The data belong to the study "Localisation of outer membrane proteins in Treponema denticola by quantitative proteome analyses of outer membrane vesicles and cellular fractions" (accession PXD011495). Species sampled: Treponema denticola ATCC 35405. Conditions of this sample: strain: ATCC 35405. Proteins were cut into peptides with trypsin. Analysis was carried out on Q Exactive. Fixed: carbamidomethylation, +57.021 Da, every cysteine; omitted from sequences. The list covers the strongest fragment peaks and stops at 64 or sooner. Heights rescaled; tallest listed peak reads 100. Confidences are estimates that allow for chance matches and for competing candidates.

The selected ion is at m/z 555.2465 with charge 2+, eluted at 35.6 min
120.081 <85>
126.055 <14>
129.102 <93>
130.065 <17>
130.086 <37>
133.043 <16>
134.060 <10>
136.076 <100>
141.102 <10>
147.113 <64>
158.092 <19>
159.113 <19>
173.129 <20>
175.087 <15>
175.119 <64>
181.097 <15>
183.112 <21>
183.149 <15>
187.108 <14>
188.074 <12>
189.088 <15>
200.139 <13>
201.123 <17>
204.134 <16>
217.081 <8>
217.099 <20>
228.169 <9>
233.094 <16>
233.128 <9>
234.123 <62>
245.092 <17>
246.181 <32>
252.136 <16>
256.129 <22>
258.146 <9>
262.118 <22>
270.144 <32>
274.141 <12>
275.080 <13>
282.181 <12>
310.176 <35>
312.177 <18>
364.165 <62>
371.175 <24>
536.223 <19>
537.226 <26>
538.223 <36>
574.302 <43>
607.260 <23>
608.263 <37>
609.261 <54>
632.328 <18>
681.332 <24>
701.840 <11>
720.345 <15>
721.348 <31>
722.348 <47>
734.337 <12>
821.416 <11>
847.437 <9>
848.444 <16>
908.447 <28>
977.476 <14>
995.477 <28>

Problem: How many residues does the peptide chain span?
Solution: Residue count: 9.

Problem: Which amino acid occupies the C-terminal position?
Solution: Lysine, written K.

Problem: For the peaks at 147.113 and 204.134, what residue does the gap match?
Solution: A residue mass of 57.021, that of glycine (G), matches the observed gap of 57.021.

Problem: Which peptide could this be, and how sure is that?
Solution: NFNCPICGK (high)

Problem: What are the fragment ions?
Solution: 120.081 -> immonium F; 129.102 -> y1-H2O; 130.086 -> y1-NH3; 133.043 -> immonium C(cam); 147.113 -> y1; 187.108 -> y2-NH3; 204.134 -> y2; 234.123 -> a2; 245.092 -> b2-NH3; 262.118 -> b2; 364.165 -> y3; 371.175 -> CPI internal; 574.302 -> y5; 734.337 -> y6

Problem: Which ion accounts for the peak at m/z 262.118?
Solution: m/z 262.118, ion b2, the first 2 residues (NF), charge 1+.

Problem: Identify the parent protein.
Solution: Type II restriction endonuclease TdeI (tdeIR, Q73N87), residues 31 to 39.